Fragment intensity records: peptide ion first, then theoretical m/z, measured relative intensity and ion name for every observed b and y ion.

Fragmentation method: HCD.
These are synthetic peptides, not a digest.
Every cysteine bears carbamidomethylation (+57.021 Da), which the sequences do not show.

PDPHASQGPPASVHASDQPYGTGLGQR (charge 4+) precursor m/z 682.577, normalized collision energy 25
[890.406,1.000] "b18++"
[688.374,0.826] "y7"
[593.940,0.490] "b18+++"
[474.749,0.421] "y9++"
[530.305,0.268] "y5"
[360.199,0.208] "y3"
[631.352,0.162] "y6"
[851.437,0.156] "y8"
[826.377,0.131] "b17++"
[948.490,0.112] "y9"
[444.204,0.112] "b9++"
[626.291,0.111] "b19+++"
[920.950,0.110] "y18++"
[790.348,0.086] "b8"
[551.253,0.081] "b17+++"
[473.283,0.080] "y4"
[395.678,0.067] "b8++"
[969.477,0.055] "y19++"
[175.119,0.054] "y1"
[316.180,0.053] "y6++"
[1048.975,0.051] "b21++"
[699.652,0.048] "b21+++"
[733.326,0.047] "b7"
[733.335,0.047] "b22+++"
[213.087,0.045] "b2"
[447.199,0.044] "b4"
[1020.464,0.041] "b20++"
[689.829,0.037] "b14++"
[646.654,0.037] "y19+++"
[839.074,0.035] "y25+++"
[737.358,0.035] "y22+++"
[518.236,0.035] "b5"
[877.416,0.032] "y26+++"
[872.424,0.031] "y17++"
[621.299,0.029] "b13++"
[836.906,0.029] "y16++"
[528.249,0.027] "b11++"
[310.140,0.025] "b3"
[614.303,0.024] "y18+++"
[303.178,0.024] "y2"
[367.167,0.021] "b7++"
[483.901,0.019] "b15+++"
[303.138,0.019] "b6++"

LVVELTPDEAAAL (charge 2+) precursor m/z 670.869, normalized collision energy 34
[213.160,1.000] "b2"
[203.139,0.948] "y2"
[132.102,0.817] "y1"
[655.403,0.583] "b6"
[441.271,0.440] "b4"
[554.355,0.434] "b5"
[996.525,0.410] "b9"
[312.228,0.225] "b3"
[867.482,0.166] "b8"
[1067.562,0.155] "b10"
[686.336,0.152] "y7"
[274.176,0.057] "y3"
[787.383,0.040] "y8"
[1138.599,0.039] "b11"

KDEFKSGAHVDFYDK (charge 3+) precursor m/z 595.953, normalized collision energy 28
[829.378,1.000] "y14++"
[820.373,0.474] "b14++"
[147.113,0.444] "y1"
[786.367,0.401] "y6"
[687.298,0.371] "y5"
[262.140,0.368] "y2"
[500.746,0.333] "b9++"
[607.794,0.325] "b11++"
[572.271,0.319] "y4"
[771.865,0.293] "y13++"
[762.859,0.284] "b13++"
[462.217,0.284] "y7++"
[707.344,0.252] "y12++"
[550.280,0.235] "b10++"
[681.328,0.232] "b12++"
[244.129,0.211] "b2"
[633.809,0.204] "y11++"
[569.762,0.186] "y10++"
[1138.516,0.179] "y10"
[425.203,0.127] "y3"
[923.426,0.116] "y7"
[520.240,0.078] "b4"
[1051.484,0.071] "y9"
[648.335,0.068] "b5"
[863.426,0.065] "b8"
[373.172,0.062] "b3"
[526.246,0.045] "y9++"
[1000.485,0.032] "b9"
[432.217,0.028] "b8++"
[1266.611,0.028] "y11"
[994.463,0.027] "y8"
[497.735,0.016] "y8++"

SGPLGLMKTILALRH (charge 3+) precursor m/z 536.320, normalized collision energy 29
[626.882,1.000] "y11++"
[609.383,0.708] "y5"
[496.299,0.506] "y4"
[683.424,0.397] "y12++"
[156.077,0.346] "y1"
[731.950,0.325] "y13++"
[242.114,0.256] "b3"
[885.486,0.203] "b9"
[305.195,0.182] "y5++"
[425.262,0.181] "y3"
[823.515,0.155] "y7"
[541.829,0.133] "y9++"
[598.371,0.099] "y10++"
[726.442,0.094] "b14++"
[722.467,0.091] "y6"
[998.570,0.090] "b10"
[443.247,0.075] "b9++"
[760.461,0.068] "y14++"
[145.061,0.065] "b2"
[476.309,0.062] "y8++"
[355.198,0.055] "b4"
[525.303,0.051] "b6"
[312.178,0.048] "y2"
[248.653,0.042] "y4++"
[412.219,0.036] "b5"
[656.344,0.034] "b7"
[784.439,0.034] "b8"
[361.737,0.020] "y6++"